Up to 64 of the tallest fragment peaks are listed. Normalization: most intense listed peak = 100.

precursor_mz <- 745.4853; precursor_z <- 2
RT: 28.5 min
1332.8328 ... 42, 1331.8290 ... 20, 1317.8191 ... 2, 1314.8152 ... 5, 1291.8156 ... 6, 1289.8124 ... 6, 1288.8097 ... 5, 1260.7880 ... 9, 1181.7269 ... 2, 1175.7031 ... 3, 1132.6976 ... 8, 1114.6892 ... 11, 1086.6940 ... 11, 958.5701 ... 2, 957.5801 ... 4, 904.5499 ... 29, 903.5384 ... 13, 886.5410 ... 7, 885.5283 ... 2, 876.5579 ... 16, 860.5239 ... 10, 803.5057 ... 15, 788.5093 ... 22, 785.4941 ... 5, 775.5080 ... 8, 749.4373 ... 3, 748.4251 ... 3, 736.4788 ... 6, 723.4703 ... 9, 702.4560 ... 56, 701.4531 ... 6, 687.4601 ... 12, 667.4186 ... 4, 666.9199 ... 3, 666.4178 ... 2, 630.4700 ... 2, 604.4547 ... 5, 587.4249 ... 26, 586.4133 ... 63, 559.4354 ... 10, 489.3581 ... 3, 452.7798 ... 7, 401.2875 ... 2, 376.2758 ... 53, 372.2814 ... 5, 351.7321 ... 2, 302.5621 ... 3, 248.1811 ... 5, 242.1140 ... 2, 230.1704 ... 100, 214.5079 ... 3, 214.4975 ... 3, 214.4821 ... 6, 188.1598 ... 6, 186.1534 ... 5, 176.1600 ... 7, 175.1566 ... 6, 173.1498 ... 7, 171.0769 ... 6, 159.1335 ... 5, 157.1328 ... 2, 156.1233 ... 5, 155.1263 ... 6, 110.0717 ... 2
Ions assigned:
| m/z | ion |
|---|---|
| 376.2758 | y1 +K[TMT6plex] |
| 489.3581 | y2 +I |
| 586.4133 | y3 +P |
| 687.4601 | y4 +T |
| 788.5093 | y5 +T |
| 903.5384 | y6 +D |
| 587.4249 | b1 +[TMT6plex]-K[TMT6plex] |
| 702.4560 | b2 +D |
| 803.5057 | b3 +T |
| 904.5499 | b4 +T |
| 452.7798 | b4²⁺ |
| 1114.6892 | b6 +PI |
| 885.5283 | y6-H2O |
| 785.4941 | b3-H2O |
| 886.5410 | b4-H2O |
| 559.4354 | a1 |
| 775.5080 | a3 |
| 876.5579 | a4 |
| 1086.6940 | a6 |
| 736.4788 | prec-H2O²⁺ |
| 230.1704 | cleaved tag |
Best hit: [TMT6plex]-K[TMT6plex]DTTPIK[TMT6plex] (near certain)
Precursor error: +5.1 ppm | Explained intensity: 65% | Backbone bonds with an ion: 6 of 6 | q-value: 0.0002 | From protein: Titin (Ttn, A2ASS6) | Order taken from the database: none

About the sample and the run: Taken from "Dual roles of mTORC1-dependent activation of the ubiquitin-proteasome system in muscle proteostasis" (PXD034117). Species sampled: Mus musculus. Experimental condition: material: skeletal muscle. The proteins underwent trypsin digestion. Spectra from Q Exactive HF.